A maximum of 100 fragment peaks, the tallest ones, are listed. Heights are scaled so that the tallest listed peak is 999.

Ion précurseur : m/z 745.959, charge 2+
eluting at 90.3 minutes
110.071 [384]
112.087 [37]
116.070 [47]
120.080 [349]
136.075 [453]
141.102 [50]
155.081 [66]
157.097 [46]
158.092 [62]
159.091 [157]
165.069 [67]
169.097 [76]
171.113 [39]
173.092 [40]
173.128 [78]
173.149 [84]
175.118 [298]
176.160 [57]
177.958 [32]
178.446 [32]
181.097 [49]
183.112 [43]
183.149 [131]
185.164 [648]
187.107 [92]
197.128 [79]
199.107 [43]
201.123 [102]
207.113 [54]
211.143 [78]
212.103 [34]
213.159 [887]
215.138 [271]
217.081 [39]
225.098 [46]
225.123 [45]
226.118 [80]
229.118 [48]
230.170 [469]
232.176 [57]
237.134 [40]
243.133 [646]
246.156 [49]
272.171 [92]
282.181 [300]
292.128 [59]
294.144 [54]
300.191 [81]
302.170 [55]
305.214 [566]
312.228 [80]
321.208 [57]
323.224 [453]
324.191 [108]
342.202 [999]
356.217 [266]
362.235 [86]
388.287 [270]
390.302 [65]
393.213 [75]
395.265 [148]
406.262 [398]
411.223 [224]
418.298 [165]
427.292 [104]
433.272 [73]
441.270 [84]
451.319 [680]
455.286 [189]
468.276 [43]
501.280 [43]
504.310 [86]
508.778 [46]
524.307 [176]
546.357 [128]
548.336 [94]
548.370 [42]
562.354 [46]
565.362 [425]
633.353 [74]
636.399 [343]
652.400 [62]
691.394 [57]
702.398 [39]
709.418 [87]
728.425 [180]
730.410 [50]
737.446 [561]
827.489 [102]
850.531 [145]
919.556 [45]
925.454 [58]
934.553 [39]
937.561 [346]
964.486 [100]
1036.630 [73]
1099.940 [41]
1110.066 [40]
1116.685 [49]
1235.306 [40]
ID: VLELVSITANK[TMTpro] (almost certain, 99%)
Modifications: a TMTpro tag on K11
Molecular formula: C61[13C]7H120N14[15N]2O20
Monoisotopic mass: 1489.9040 Da
Share of listed intensity explained: 44%
Backbone bonds with an ion: 9 of 10
Protein: Serine hydroxymethyltransferase, mitochondrial (Shmt2, Q9CZN7)
Observed mass: 1489.903 Da
Explained peaks: 342.20: b3, 213.16: b2, 451.32: y1, 185.16: a2, 305.21: intact tag, 737.45: y4, 565.36: y2, 937.56: y6, 636.40: y3, 282.18: int(LVS-H2O), 356.22: int(LEL), 455.29: b4, 850.53: y5, 324.19: b3-H2O, 427.29: a4, 548.34: y2-NH3, 300.19: int(LVS), 1036.63: y7, 302.17: int(SIT), 919.56: y6-H2O

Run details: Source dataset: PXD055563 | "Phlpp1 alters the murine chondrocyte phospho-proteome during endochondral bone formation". The sample was sourced from Mus musculus. Conditions of this sample: material: chondrocytes; extract: total protein (unenriched); fraction: 12. Proteins were digested with trypsin. Which instrument? Orbitrap Fusion Lumos.